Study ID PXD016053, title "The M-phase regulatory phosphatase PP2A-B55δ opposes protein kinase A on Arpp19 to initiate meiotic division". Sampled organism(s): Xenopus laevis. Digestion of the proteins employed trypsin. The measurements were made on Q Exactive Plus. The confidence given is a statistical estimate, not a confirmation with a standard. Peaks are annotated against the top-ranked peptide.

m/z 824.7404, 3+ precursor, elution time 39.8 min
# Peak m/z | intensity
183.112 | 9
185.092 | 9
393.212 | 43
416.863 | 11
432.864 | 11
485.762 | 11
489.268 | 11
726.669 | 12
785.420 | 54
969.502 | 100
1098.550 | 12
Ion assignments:
y4 489.27
y7 +PAQ 785.42
y7^2 393.21
y9 +PS 969.50
y10 +E 1098.55
int(PS) 185.09
Shortlist:
1. SANSTLETGATIEVEPSPAQVNEK - tentative, 60%
Measured neutral mass: 2471.199 Da